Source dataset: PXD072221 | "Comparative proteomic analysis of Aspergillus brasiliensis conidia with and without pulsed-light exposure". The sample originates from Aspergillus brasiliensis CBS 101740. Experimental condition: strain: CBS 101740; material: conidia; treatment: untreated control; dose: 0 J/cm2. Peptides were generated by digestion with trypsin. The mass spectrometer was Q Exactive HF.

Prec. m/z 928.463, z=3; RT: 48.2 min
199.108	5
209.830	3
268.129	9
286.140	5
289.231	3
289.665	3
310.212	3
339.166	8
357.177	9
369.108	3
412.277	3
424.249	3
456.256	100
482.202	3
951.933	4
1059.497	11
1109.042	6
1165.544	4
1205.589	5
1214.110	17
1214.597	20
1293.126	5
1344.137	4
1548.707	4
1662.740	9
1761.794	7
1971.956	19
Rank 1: PTSAPLVNTANGASANDNITRFDPPSR
Match probability: 60%
Precursor neutral mass: 2782.367 Da
Peak labels: 456.26 y4, 1059.50 y20++, 1109.04 y21++, 1214.11 y23++, 1293.13 y25++, 199.11 b2, 286.14 b3, 357.18 b4, 1205.59 y23-NH3++, 268.13 b3-H2O, 339.17 b4-H2O, 310.21 internal PLV